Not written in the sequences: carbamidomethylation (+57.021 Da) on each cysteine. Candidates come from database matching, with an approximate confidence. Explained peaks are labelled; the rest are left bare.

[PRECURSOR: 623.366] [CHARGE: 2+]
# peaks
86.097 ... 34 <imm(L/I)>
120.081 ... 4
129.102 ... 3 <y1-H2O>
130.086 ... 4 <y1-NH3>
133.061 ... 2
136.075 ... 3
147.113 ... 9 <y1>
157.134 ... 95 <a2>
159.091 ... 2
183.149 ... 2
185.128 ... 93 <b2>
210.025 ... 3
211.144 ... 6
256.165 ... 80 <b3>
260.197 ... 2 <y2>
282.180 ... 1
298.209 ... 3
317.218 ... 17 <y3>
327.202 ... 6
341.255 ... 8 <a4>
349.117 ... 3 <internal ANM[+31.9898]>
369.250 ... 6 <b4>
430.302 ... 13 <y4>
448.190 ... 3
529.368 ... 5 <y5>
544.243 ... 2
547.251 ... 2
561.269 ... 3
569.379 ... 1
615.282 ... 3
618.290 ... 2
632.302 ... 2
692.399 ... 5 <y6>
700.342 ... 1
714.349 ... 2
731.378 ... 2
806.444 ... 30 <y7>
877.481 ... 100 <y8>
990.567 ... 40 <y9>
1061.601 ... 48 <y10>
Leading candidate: ALAIANM[+31.9898]VLGLK
Probability correct: 90%
Could also be: none in contention
Elemental formula: C55H100N14O16S
Monoisotopic mass: 1244.7162 Da
Matched intensity: 92%
Precursor neutral mass: 1244.717 Da

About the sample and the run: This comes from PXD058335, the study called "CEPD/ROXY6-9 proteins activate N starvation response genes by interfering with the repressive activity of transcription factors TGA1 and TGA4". Origin (species): Arabidopsis thaliana. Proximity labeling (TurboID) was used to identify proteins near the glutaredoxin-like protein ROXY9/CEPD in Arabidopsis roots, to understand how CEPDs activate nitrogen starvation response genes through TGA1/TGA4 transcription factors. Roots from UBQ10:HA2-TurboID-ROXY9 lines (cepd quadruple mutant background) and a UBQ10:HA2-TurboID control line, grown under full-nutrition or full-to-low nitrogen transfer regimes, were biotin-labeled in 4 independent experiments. Sample details: strain: Col-0; material: root; treatment: biotin 150 µM, 1 h; extract: streptavidin pull-down of biotinylated proteins. The proteins had been digested by trypsin. The instrument was Q Exactive HF. Fragment peaks have been charge-reduced to 1+ wherever their charge could be determined.